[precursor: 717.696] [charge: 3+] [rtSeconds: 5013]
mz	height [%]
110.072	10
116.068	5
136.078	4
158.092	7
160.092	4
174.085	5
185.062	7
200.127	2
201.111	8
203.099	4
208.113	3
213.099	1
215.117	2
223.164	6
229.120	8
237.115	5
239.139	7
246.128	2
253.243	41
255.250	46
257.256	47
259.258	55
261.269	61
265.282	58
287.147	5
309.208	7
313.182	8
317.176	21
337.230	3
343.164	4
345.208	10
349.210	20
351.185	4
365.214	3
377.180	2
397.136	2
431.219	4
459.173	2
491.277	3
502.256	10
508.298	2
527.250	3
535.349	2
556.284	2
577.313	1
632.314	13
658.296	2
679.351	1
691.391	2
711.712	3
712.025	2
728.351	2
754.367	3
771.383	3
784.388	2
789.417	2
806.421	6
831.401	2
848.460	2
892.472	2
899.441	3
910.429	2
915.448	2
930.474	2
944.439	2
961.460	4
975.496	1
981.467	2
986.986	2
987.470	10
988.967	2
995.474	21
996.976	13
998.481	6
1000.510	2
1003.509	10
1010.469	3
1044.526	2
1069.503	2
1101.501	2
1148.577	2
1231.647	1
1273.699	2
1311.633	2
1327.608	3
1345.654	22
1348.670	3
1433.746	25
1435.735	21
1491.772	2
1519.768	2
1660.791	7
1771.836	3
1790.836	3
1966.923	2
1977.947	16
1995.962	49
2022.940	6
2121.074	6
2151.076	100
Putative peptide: (tmtpro)-GESLDNLDSQRPSSWR
Chance of being right: 90%
Theoretical neutral mass: 2150.0677 Da | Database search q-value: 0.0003 | Measured neutral mass: 2150.066 Da
Marked peaks: y1-NH3+ = 158.092 | b2+ = 491.277 | y8++ = 502.256 | y5+ = 632.314 | b4+ = 691.391 | p-NH3+++ = 712.025 | y6-NH3+ = 771.383 | b5+ = 806.421 | y7-NH3+ = 899.441 | b15++ = 988.967 | y8+ = 1003.509 | y9-NH3+ = 1101.501 | b8+ = 1148.577 | y11+ = 1345.654 | a11+ = 1491.772 | b11+ = 1519.768 | y14+ = 1660.791 | y15-H2O+ = 1771.836 | p+ = 2151.076

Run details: Species sampled: Cricetulus griseus. Recorded for this sample: run type: fraction series; strain: CHO-K1 GS; material: cells; extract: tryptic peptides, high pH reversed-phase fraction; fraction: fraction 2. Proteolysis was carried out with trypsin. Acquisition was done on timsTOF Pro.